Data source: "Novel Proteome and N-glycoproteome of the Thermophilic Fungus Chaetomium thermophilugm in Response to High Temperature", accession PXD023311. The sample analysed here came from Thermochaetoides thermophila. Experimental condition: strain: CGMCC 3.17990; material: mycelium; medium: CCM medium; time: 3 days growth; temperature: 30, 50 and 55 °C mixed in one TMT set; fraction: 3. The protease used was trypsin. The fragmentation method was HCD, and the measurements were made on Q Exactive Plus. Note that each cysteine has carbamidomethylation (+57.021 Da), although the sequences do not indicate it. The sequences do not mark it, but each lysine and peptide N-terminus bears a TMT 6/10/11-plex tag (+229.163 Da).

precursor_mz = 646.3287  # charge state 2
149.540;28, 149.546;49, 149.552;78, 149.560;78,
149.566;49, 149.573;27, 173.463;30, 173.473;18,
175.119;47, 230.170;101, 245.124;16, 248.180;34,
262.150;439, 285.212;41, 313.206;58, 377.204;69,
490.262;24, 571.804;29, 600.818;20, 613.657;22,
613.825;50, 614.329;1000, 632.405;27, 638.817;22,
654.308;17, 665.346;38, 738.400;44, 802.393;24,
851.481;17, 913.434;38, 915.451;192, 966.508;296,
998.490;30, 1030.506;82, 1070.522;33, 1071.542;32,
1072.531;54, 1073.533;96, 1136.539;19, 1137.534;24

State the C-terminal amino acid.
Arginine, i.e. R.

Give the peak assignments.
y1 +R = 175.119 | y2 +S = 262.150 | y4 +LD = 490.262 | y8 = 915.451 | b1 +M[Oxidation] = 377.204 | b5 = 802.393 | b7 +LD = 1030.506 | y2-17 = 245.124 | b5-64 = 738.400 | b6-64 = 851.481 | b7-64 = 966.508 | precursor-64^2 = 614.329 | internal PQAELD = 654.308 | cleaved tag = 230.170

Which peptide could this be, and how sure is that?
* M[Oxidation]PQAELDSR: confident

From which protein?
Zinc finger domain-containing protein (CTHT_0036810, G0S7M0, Chaetomium thermophilum), residues 15 to 23.

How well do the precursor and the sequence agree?
The mass error is -1.0 ppm, as the calculated m/z is 646.3293.

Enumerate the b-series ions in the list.
b1, b5 and b7.